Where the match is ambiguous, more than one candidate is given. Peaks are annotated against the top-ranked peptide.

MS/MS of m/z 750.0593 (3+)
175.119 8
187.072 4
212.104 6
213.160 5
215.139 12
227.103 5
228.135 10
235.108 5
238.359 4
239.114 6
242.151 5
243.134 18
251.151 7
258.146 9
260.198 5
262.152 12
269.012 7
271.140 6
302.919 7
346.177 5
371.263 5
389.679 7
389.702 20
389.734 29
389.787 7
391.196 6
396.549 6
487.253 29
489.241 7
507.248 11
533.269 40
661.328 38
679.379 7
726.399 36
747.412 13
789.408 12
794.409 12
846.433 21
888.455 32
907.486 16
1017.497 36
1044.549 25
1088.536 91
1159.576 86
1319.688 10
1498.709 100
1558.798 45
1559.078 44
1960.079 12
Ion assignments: 175.119: y1 +R, 262.152: y2 +S, 391.196: y3 +E, 533.269: y5 +AA, 661.328: y6 +Q, 888.455: y8 +NL, 1017.497: y9 +E, 1088.536: y10 +A, 1159.576: y11 +A, 243.134: b2 +LE, 507.248: b4 +YT, 215.139: a2, 213.160: internal-VI, 228.135: internal-NL, 242.151: internal-LQ, 271.140: internal-QAA
Top hit: LEYTVIGVDVAAENLQAAESR
Confidence: moderate
Not ruled out: LEYTVIGVNVAAENLQAAESR with an M+1 precursor, very weak
The fragments do not clearly separate these candidates.

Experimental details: Sample details: organism: Treponema phagedenis; material: cell pellet. Digestion protease: trypsin. Source instrument: Q Exactive.